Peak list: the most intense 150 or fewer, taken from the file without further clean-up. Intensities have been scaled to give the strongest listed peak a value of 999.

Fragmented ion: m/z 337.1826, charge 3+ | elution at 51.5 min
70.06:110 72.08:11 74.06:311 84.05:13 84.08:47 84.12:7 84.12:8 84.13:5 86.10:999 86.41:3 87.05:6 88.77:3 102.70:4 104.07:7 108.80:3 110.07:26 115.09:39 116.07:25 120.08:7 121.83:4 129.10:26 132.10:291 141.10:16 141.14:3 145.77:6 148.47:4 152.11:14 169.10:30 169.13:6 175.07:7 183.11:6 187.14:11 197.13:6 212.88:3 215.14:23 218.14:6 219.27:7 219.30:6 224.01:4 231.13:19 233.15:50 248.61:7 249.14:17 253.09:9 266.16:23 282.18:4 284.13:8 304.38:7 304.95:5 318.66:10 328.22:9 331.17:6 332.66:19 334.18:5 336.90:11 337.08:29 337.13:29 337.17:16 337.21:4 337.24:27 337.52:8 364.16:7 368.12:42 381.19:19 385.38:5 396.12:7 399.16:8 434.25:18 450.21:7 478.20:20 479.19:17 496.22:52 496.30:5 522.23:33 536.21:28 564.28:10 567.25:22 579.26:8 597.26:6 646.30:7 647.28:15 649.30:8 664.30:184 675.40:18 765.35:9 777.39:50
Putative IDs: {"KHDDPALTL": "99%"}
Intensity explained: 79%
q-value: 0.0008
Protein match: Pyridoxal-dependent decarboxylase domain-containing protein 1 (PDXDC1, Q6P996)
Measured neutral mass: 1008.526 Da
Order not fixed by the main ion series: K1-H2, P5-A6
Peak identities: 132.10 is y1, 233.15 is y2, 266.16 is b2, 381.19 is b3, 496.22 is b4, 248.61 is b4++, 664.30 is b6, 332.66 is b6++, 777.39 is b7, 215.14 is y2-H2O, 328.22 is y3-H2O, 249.14 is b2-NH3, 364.16 is b3-NH3, 478.20 is b4-H2O, 479.19 is b4-NH3, 646.30 is b6-H2O, 647.28 is b6-NH3, 331.17 is p-H2O+++, 141.10 is int(PA-CO), 169.10 is int(PA), 253.09 is int(HD), 282.18 is int(PAL), 368.12 is int(HDD), 70.06 is imm(P), 74.06 is imm(T), 84.08 is imm(K-NH3), 86.10 is imm(L/I), 110.07 is imm(H)

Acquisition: The sample originates from Homo sapiens. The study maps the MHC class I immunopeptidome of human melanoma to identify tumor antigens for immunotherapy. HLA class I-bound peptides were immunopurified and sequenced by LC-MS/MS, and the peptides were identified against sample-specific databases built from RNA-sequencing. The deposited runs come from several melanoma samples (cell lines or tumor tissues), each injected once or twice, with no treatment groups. These peptides were analyzed without prior protease digestion. Note that the instrument was orbitrap.